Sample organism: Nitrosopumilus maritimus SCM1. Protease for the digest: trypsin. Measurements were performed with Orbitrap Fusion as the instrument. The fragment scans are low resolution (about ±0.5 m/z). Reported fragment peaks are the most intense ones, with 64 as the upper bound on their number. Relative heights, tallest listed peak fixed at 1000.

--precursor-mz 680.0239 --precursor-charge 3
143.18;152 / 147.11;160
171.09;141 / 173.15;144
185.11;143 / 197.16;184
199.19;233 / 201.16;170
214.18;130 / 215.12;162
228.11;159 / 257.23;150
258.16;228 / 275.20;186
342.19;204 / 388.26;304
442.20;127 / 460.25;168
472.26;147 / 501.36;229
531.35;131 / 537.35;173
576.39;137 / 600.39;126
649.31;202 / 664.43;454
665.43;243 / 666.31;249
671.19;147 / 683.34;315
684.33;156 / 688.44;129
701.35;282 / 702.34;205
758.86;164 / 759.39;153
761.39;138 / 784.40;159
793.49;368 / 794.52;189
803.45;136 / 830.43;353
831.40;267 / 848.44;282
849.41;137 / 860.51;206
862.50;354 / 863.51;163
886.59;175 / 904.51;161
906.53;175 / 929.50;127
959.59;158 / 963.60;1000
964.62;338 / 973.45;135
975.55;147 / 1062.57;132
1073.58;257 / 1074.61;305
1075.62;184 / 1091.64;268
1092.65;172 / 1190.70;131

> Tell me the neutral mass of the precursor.
The calculation (m/z − 1.00728) × 3 returns 2037.050 Da.

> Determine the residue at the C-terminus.
It is lysine (K).

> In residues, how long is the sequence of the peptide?
It contains 17 residues.

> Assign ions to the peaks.
147.11 (y1 +K), 275.20 (y2 +Q), 388.26 (y3 +I), 501.36 (y4 +L), 664.43 (y5 +Y), 793.49 (y6 +E), 906.53 (y7 +L), 963.60 (y8 +G), 1091.64 (y9 +Q), 1190.70 (y10 +V), 472.26 (b4), 600.39 (b5 +Q), 701.35 (b6 +T), 848.44 (b7 +F), 257.23 (y2-18), 258.16 (y2-17), 1073.58 (y9-18), 1074.61 (y9-17), 683.34 (b6-18), 830.43 (b7-18), 929.50 (b8-18), 214.18 (a2), 665.43 (y5 M+1), 794.52 (y6 M+1), 849.41 (b7 M+1), 964.62 (y8 M+1), 1092.65 (y9 M+1)

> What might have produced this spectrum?
- QIDDQTFVQGLEYLIQK (99%)

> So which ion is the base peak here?
m/z 963.60 is y8: the last 8 residues (GLEYLIQK), charge 1+.

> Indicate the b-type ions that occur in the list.
b4, b5, b6 and b7.